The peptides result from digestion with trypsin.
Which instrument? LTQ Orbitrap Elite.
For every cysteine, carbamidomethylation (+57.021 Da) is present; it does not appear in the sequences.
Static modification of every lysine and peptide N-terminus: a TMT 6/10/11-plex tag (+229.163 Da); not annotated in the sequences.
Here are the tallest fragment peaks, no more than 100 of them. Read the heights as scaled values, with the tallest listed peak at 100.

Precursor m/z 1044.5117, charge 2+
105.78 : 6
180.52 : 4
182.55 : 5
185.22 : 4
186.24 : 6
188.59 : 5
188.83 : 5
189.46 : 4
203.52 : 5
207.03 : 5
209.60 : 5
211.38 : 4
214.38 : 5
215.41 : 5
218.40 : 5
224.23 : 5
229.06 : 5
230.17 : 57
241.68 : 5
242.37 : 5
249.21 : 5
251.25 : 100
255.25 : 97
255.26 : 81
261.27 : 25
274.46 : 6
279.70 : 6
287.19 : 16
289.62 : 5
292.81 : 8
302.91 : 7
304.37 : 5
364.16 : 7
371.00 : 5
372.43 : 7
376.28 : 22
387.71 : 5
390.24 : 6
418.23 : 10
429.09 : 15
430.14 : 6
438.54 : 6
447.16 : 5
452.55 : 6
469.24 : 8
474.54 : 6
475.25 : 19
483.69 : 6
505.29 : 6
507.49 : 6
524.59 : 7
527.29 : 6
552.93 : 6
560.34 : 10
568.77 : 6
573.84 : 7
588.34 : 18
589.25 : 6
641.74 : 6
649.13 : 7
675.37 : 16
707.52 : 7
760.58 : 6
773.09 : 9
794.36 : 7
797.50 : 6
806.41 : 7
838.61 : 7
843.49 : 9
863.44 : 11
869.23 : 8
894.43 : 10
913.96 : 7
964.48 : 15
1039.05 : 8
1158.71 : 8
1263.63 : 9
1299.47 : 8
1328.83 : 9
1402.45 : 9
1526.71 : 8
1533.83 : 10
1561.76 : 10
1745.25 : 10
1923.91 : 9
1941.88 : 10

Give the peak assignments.
cleaved tag 230.17
y1 376.28
b3 475.25
b4 588.34
b1 287.19
b5 675.37
b8 964.48
b7 863.44
b2 418.23
y5 894.43
a4 560.34
b6 806.41
a2 390.24

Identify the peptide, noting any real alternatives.
GMGLSMGTMVCGWDK
How sure: near certain
Lower-ranked matches: n/a

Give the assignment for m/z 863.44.
m/z 863.44 is identified as b7, representing the first 7 residues (GMGLSMG), charge 1+.

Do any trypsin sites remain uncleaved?
No missed cleavages.

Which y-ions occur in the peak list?
y1 and y5.